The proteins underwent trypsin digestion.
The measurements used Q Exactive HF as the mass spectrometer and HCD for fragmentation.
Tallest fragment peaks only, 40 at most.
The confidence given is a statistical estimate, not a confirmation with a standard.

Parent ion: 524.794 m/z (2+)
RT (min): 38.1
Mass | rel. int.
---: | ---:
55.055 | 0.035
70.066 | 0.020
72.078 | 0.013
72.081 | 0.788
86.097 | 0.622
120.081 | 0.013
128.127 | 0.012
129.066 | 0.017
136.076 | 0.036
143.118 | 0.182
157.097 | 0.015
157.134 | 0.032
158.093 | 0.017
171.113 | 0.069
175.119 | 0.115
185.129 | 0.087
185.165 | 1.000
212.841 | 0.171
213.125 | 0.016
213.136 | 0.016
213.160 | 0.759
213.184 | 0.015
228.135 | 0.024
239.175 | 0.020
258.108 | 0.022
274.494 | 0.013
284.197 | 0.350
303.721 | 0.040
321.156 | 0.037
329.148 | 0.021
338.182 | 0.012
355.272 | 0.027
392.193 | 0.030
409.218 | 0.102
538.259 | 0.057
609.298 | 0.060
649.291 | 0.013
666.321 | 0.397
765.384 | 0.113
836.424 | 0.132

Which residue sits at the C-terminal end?
The residue is arginine (R).

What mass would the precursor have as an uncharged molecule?
1047.573 Da; that is (m/z − 1.00728) times 2.

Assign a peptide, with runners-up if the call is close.
VLAVGAEAYR (99%)

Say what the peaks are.
imm. V 72.08
imm. L/I 86.10
GA internal 129.07
imm. Y 136.08
AV-CO internal 143.12
VG internal 157.10
LA-CO internal 157.13
y1-NH3 158.09
AV internal 171.11
y1 175.12
LA internal 185.13
a2 185.17
b2 213.16
AVG internal 228.14
GAE internal 258.11
b3 284.20
y2-NH3 321.16
GAEA internal 329.15
y2 338.18
y3-NH3 392.19
y3 409.22
y4 538.26
y5 609.30
y6-NH3 649.29
y6 666.32
y7 765.38
y8 836.42

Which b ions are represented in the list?
b2 and b3.

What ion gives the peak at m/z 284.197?
The ion observed at m/z 284.197 is b3. It represents the first 3 residues (VLA), charge 1+.